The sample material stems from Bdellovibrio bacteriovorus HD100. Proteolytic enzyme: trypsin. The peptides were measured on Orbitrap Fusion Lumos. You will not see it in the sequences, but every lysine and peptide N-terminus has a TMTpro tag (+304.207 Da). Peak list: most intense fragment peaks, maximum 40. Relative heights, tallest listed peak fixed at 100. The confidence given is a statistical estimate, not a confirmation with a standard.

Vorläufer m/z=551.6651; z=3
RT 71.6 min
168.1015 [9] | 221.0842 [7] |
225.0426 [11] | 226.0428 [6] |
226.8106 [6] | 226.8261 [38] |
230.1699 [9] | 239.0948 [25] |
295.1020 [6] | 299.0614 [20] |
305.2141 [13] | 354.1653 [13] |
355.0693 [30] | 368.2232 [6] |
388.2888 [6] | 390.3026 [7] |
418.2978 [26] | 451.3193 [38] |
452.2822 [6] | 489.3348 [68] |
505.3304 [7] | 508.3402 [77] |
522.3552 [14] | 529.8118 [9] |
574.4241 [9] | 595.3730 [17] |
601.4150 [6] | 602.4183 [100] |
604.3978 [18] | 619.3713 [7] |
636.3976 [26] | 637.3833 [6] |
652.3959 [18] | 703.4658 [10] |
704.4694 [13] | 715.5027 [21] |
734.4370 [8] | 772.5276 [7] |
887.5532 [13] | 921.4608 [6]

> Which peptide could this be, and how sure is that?
LALLGDNGSGK
Estimated confidence: near certain

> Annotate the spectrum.
- 451.3193: y1
- 508.3402: y2
- 595.3730: y3
- 652.3959: y4
- 418.2978: b1
- 489.3348: b2
- 602.4183: b3
- 715.5027: b4
- 772.5276: b5
- 887.5532: b6
- 921.4608: y7-NH3
- 390.3026: a1
- 574.4241: a3
- 305.2141: intact tag
Apparently also in the isolation window: SLVVLTPEGK (3+), giving b2 505.3304, b3 604.3978, y3 637.3833, b4 703.4658, y4 734.4370